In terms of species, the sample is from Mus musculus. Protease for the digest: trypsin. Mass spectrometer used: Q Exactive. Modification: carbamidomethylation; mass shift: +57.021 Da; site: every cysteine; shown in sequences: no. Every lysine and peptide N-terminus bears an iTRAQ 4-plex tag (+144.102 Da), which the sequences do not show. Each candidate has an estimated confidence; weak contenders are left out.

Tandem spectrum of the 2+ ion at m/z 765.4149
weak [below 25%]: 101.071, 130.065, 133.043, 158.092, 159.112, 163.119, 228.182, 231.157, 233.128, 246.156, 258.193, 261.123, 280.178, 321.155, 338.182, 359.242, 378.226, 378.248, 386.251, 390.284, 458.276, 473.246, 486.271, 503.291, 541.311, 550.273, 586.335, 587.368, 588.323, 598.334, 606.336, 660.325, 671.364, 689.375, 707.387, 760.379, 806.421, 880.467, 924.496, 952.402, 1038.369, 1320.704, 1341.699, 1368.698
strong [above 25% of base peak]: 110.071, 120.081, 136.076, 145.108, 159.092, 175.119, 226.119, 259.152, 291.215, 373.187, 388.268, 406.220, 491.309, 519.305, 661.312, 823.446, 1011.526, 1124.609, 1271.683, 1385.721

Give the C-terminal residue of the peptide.
Arginine (R)

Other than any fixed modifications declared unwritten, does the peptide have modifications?
Negative.

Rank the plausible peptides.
{"NFLSTPQFLYR": "99%"}

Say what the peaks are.
* 175.119 = y1+ +R
* 338.182 = y2+ +Y
* 598.334 = y4+ +FL
* 823.446 = y6+ +PQ
* 924.496 = y7+ +T
* 1011.526 = y8+ +S
* 1124.609 = y9+ +L
* 1271.683 = y10+ +F
* 259.152 = b1+ +N
* 406.220 = b2+ +F
* 519.305 = b3+ +L
* 606.336 = b4+ +S
* 707.387 = b5+ +T
* 158.092 = y1-NH3+
* 321.155 = y2-NH3+
* 806.421 = y6-NH3+
* 588.323 = b4-H2O+
* 689.375 = b5-H2O+
* 231.157 = a1+
* 378.226 = a2+
* 491.309 = a3+
* 226.119 = internal-PQ
* 373.187 = internal-PQF
* 486.271 = internal-PQFL
* 101.071 = immonium Q
* 120.081 = immonium F
* 136.076 = immonium Y
* 145.108 = tag ion

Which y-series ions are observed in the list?
y1, y2, y4, y6, y7, y8, y9 and y10.